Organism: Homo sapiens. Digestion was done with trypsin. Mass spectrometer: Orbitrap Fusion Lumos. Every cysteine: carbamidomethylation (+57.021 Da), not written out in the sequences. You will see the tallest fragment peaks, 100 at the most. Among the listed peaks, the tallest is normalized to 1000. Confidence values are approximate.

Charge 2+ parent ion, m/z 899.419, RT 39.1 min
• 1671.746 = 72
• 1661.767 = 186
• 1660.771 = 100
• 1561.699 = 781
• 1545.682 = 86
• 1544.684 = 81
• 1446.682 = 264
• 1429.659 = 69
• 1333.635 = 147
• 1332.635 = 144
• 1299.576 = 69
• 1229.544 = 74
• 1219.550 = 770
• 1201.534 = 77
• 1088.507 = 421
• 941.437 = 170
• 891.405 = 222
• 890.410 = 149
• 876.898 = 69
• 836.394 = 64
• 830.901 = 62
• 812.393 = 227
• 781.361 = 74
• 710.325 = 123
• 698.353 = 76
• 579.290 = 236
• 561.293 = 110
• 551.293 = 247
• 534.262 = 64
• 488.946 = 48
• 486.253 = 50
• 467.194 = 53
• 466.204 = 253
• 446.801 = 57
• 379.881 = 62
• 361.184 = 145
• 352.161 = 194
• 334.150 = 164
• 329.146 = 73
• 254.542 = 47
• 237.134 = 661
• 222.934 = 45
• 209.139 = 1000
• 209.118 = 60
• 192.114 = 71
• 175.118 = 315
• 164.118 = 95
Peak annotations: 175.12 y1, 361.18 y3, 561.29 y5, 698.35 y6, 812.39 y7, 941.44 y8, 1088.51 y9, 1219.55 y10, 1332.64 y11, 1446.68 y12, 1561.70 y13, 781.36 y13++, 1660.77 y14, 830.90 y14++, 237.13 b2, 352.16 b3, 466.20 b4, 579.29 b5, 710.33 b6, 1201.53 y10-H2O, 1429.66 y12-NH3, 1544.68 y13-NH3, 334.15 b3-H2O, 209.14 a2, 551.29 a5, 890.41 parent-H2O++, 329.15 VDN internal, 1333.64 y11 13C, 1545.68 y13-NH3 13C, 1661.77 y14 13C
Sequence: HVDNIMFENHTVADR
Confidence in the match: 0.99
Modified residues: none | Explained intensity: 86% | Neutral mass: 1796.823 Da | Order taken from the database: T11-V12, A13-D14